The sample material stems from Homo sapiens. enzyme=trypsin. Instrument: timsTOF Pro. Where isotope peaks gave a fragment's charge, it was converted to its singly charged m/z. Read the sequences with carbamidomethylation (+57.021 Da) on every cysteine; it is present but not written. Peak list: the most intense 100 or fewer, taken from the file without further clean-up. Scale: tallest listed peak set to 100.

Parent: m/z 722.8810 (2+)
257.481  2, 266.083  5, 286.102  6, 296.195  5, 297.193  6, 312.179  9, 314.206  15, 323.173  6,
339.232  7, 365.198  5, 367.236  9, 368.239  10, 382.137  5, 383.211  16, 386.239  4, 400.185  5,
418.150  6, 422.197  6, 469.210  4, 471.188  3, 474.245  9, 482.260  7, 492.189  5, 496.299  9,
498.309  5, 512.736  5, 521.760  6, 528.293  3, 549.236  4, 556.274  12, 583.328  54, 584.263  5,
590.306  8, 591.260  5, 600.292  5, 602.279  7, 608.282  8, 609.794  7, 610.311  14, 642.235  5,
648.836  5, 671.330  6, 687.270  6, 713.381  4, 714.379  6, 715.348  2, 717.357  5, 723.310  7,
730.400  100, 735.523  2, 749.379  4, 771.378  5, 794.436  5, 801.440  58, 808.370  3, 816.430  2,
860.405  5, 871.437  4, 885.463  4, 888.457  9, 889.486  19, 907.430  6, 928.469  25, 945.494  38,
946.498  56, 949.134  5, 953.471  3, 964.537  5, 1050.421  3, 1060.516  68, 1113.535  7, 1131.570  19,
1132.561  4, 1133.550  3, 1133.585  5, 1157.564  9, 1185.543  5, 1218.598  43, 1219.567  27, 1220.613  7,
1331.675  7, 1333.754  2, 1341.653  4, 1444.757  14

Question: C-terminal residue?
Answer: Arginine, written R.

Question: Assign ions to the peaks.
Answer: b3-H2O at 296.195, y2 at 312.179, b3 at 314.206, b4-H2O at 367.236, y3 at 383.211, b5-H2O at 482.260, y4 at 496.299, y10-H2O 2+ at 521.760, y5 at 583.328, y12 2+ at 609.794, y6-NH3 at 713.381, precursor-NH3 2+ at 714.379, b8 at 715.348, y6 at 730.400, y7 at 801.440, y8-NH3 at 871.437, y8 at 888.457, y9-NH3 at 928.469, y9 at 945.494, y10 at 1060.516, y11-H2O at 1113.535, y11 at 1131.570, b12 at 1133.585, y12 at 1218.598, y13 at 1331.675, precursor at 1444.757

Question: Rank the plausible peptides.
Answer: LLSADGSAFSLAHR (99%)

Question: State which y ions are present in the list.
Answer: y2, y3, y4, y5, y6, y7, y8, y9, y10, y11, y12 and y13.